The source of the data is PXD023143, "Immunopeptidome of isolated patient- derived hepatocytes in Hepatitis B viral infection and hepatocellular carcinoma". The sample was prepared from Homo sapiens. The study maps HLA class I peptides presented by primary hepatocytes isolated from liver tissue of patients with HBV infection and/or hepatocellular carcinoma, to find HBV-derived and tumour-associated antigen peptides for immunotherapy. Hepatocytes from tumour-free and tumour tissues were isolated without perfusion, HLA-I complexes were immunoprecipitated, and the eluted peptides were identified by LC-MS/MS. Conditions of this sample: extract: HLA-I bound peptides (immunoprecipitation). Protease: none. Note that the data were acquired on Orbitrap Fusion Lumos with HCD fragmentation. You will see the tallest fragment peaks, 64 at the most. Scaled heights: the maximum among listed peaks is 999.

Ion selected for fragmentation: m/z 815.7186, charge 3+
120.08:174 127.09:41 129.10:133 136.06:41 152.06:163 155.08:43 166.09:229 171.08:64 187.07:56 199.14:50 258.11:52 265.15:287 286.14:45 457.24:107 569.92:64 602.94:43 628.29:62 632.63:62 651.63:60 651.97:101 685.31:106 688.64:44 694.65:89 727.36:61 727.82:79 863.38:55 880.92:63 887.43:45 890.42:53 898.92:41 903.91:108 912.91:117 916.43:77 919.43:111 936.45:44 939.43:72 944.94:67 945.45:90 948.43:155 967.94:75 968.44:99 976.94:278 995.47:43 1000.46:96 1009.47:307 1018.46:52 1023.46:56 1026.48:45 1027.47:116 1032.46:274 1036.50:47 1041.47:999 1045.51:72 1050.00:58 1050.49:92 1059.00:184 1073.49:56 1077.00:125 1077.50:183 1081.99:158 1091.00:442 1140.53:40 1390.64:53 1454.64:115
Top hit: EDGTKM[Oxidation]KGYSFGHPSSVAGEVVF
Confidence: probable
Theoretical neutral mass: 2444.1318 Da
Error: +0.9 ppm
Explained intensity: 53%
Bond coverage: 7 of 22
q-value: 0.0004
Species: Homo sapiens
Neutral mass: 2444.134 Da
Fragment matches: y1 = 166.09, y2 = 265.15, b13 = 1454.64, b13^2 = 727.82, b17^2 = 912.91, b18^2 = 948.43, b19^2 = 976.94, b20^2 = 1041.47, b21^2 = 1091.00, b22^2 = 1140.53, b13-CH4SO = 1390.64, b17-H2O^2 = 903.91, b18-H2O^2 = 939.43, b19-H2O^2 = 967.94, b19-NH3^2 = 968.44, b20-H2O^2 = 1032.46, b21-H2O^2 = 1081.99, int. GE = 187.07, int. VV = 199.14, int. AGE = 258.11, int. GEV = 286.14, immonium F = 120.08